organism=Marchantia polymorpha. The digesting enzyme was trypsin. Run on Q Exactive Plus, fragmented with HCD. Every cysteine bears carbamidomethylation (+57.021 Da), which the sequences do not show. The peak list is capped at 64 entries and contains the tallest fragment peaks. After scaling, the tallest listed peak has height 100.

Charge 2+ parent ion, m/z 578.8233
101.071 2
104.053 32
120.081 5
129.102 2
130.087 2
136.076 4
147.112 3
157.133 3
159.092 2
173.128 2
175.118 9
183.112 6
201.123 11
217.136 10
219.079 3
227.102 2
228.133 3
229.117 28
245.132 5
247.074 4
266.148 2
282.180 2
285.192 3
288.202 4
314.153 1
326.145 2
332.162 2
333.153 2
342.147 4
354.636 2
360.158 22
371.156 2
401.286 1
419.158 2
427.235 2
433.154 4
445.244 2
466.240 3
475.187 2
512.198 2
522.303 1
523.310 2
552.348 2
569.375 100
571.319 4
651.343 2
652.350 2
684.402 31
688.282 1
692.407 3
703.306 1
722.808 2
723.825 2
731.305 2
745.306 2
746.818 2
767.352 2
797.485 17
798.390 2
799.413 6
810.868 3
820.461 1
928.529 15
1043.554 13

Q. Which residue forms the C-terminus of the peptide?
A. Arginine, symbol R.

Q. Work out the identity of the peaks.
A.
175.118	y1
288.202	y2
401.286	y3
569.375	y5
285.192	y5++
684.402	y6
797.485	y7
928.529	y8
1043.554	y9
229.117	b2
360.158	b3
552.348	y5-NH3
342.147	b3-H2O
201.123	a2
332.162	a3
217.136	internal ML-CO
219.079	internal DM-CO
245.132	internal ML
247.074	internal DM
282.180	internal PAL
475.187	internal DMLD
104.053	immonium M

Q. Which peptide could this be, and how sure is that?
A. LDMLDPALLR (firm, 99%)

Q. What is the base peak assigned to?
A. The peak at m/z 569.375 is y5: the last 5 residues (PALLR), charge 1+.